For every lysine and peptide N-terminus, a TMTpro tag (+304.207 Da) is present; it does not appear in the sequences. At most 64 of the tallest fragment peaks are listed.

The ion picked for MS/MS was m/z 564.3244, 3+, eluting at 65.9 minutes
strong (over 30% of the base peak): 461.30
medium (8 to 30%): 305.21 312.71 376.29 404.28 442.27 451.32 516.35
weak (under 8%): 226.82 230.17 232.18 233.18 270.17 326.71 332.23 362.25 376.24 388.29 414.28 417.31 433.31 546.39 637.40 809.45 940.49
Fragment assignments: 451.32 y1+ +K; 637.40 y2+ +W; 809.45 y4+ +GN[+0.9840]; 940.49 y5+ +M; 442.27 b1+ +H; 270.17 b2++ +P; 326.71 b3++ +L; 376.24 b4++ +V; 433.31 y1-H2O+; 414.28 a1+; 305.21 cleaved tag
Peptide call: HPLVMGN[+0.9840]WK
How sure: 95%
PTMs: deamidation on N7
Elemental formula: C66[13C]14H125N15[15N]4O18S
Calculated monoisotopic mass: 1689.9522 Da
Precursor mass error: -0.5 ppm
Matched intensity: 26%
Backbone bonds with an ion: 7 of 8
Observed mass: 1689.951 Da
Residues the ladder does not order: G6-N7

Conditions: Enzymatic digestion was performed using trypsin. The measurements were made on Orbitrap Fusion Lumos.